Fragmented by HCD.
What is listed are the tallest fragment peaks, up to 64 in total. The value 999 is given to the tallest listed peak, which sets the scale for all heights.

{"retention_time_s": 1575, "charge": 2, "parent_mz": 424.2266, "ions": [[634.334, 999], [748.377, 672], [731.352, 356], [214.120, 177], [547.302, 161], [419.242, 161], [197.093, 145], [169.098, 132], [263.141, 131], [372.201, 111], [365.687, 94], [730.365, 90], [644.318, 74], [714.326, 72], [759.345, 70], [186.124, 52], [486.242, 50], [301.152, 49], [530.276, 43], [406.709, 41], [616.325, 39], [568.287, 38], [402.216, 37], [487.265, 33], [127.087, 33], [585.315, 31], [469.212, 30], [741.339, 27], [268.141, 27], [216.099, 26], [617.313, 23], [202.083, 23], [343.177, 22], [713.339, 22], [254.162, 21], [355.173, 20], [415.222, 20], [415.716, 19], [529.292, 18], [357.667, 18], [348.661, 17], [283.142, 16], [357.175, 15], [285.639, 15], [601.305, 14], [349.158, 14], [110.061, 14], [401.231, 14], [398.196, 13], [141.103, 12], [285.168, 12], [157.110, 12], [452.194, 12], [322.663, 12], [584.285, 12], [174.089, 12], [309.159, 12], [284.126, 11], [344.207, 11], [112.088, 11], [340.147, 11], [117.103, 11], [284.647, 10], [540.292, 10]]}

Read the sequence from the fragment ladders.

A precursor at m/z 424.2266 with charge 2+ means a neutral mass of 846.439 Da.

y series from the C-terminal end, starting value H2O + H+ (19.018):
y2 263.141: +244.123 = a gap consistent with F + P, or L/I + M
y3 419.242: +156.101 = R
y4 547.302: +128.060 = Q
y5 634.334: +87.032 = S
y6 748.377: +114.043 = N
From the last y ion to the intact peptide (MH+): 99.07 = V

b series, reading in from the N-terminus, initial value a proton (1.007):
b2 214.120: +213.113 = a gap consistent with G + R, or N + V
b3 301.152: +87.032 = S
b5 585.315: +284.163 = a gap consistent with Q + R
From the last b ion to the whole peptide (MH+ - H2O): 244.12 = a gap consistent with F + P, or L/I + M

That gives VNSQR[244.123 Da]; these steps do not settle the rest.

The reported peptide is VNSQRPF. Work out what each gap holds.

244.123 = PF (calculated 244.121)
The whole peptide comes to 846.435 Da, against 846.439 measured.

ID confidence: 99%
Peaks accounted for: 112.088 imm R-NH3, 174.089 internal NS-CO, 186.124 a2, 197.093 b2-NH3, 202.083 internal NS, 214.120 b2, 216.099 internal SQ, 254.162 internal RP, 263.141 y2, 283.142 b3-H2O, 284.126 b3-NH3, 284.647 b5-NH3^2, 285.168 internal QR, 301.152 b3, 309.159 y5-NH3^2, 365.687 y6-H2O^2, 372.201 internal SQR, 401.231 y3-H2O, 402.216 y3-NH3, 415.222 precursor-H2O^2, 415.716 precursor-NH3^2, 419.242 y3, 486.242 internal NSQR, 529.292 y4-H2O, 530.276 y4-NH3, 547.302 y4, 568.287 b5-NH3, 585.315 b5, 616.325 y5-H2O, 617.313 y5-NH3, 634.334 y5, 730.365 y6-H2O, 731.352 y6-NH3, 748.377 y6